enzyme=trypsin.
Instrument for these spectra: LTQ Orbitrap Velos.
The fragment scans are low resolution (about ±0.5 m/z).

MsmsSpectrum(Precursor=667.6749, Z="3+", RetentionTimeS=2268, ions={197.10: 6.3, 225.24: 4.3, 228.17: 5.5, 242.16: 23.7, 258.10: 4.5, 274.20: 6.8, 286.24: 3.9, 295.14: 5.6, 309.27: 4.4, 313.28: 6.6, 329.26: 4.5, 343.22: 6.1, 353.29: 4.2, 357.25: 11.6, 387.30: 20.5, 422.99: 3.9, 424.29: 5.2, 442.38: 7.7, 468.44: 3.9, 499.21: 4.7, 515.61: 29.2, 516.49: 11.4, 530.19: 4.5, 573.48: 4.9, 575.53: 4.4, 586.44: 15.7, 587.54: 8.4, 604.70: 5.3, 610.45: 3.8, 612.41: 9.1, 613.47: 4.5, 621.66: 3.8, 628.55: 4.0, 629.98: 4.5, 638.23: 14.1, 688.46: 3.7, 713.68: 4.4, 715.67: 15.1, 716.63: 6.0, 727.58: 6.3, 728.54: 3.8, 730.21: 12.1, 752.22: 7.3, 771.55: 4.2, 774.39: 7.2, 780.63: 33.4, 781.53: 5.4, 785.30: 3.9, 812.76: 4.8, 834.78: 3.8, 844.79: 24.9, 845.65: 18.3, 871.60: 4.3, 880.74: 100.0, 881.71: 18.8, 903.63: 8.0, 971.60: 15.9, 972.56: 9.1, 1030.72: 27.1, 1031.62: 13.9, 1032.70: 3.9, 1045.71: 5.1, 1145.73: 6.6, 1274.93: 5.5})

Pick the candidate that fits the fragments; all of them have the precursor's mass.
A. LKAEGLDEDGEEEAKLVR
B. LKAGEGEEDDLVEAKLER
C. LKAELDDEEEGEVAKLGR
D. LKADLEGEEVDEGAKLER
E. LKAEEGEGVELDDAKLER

The peptide is LKAEGLDEDGEEEAKLVR (A). b and y ions matched in the spectrum: 23 for A, 10 for B, 8 for C, 10 for D and 10 for E.

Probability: 99%
Peak labels: 880.74 is y16²⁺, 780.63 is y14²⁺, 515.61 is y4, 1030.72 is y9, 844.79 is y7 or y15²⁺, 242.16 is b2, 387.30 is y3, 971.60 is b9, 586.44 is y5, 715.67 is y6, 638.23 is y11²⁺, 1031.62 is y9 13C, 516.49 is y4 13C, 972.56 is b9 13C, 612.41 is b6, 442.38 is b4, 752.22 is y13²⁺, 274.20 is y2, 1145.73 is y10, 313.28 is b3, 727.58 is b7, 716.63 is y6 13C, 1274.93 is y11, 424.29 is b4-H2O, 573.48 is y10²⁺, 613.47 is b6 13C, 225.24 is b2-NH3, 422.99 is y7²⁺, 728.54 is b7 13C